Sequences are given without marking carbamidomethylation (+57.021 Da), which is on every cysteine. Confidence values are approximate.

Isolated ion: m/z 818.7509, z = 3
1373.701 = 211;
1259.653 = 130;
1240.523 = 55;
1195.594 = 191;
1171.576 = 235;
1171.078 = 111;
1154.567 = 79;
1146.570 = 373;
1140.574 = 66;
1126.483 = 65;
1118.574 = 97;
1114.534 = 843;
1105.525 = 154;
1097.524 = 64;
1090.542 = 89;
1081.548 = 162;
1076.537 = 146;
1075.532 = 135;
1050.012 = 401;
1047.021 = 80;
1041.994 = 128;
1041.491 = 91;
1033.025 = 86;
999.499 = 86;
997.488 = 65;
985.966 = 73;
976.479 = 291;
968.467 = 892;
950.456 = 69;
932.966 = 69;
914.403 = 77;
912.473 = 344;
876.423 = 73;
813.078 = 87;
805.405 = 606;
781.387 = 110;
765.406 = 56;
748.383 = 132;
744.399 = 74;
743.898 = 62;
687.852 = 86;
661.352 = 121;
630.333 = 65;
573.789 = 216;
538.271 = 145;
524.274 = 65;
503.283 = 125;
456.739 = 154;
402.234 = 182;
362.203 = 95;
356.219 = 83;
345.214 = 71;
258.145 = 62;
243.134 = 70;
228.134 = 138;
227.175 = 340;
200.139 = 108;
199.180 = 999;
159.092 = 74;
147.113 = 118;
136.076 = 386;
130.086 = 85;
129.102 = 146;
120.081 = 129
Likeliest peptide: FPRPLWDYALNIYGSGTTGPTK
ID confidence: firm, 99%
Next best: none close
PTMs: none
Elemental formula: C115H168N28O32
Precursor mass error: -2.9 ppm
Cleavages seen: 13 of 21
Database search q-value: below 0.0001
Protein: Integrator complex subunit 8 (LOC113492648, A0A7E5VCM8)
Species: Trichoplusia ni
Assignments: y10 = 968.467, y9 = 805.405, imm(Y) = 136.076, b9 = 1146.570, b7 = 912.473, b17²⁺ = 976.479, b9²⁺ = 573.789, b11 = 1373.701, y12 = 1195.594, y4 = 402.234, y11 = 1081.548, b7²⁺ = 456.739, y1-H2O = 129.102, b8+i = 1076.537, b8²⁺ = 538.271, LN internal = 228.134, b8 = 1075.532, y8 = 748.383, b10 = 1259.653, imm(F) = 120.081, y5 = 503.283, y7 = 661.352, y1 = 147.113, LN-CO internal = 200.139, a9 = 1118.574, precursor-NH3³⁺ = 813.078, y1-NH3 = 130.086, b19-NH3²⁺ = 1047.021, b21²⁺ = 1154.567, imm(W) = 159.092, b12²⁺+i = 744.399, y3 = 345.214, y10-H2O = 950.456, b10²⁺ = 630.333, b12²⁺ = 743.898, PRPLWD internal = 765.406

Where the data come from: Species of origin: Trichoplusia ni. The sample: strain: High Five cells; material: purified recombinant human UBR4/KCMF1/CALM1 complex with copurified insect proteins; extract: HisTrap affinity and size-exclusion purification. Proteolytic enzyme: trypsin. How were the spectra acquired? On Orbitrap Exploris 480, using HCD.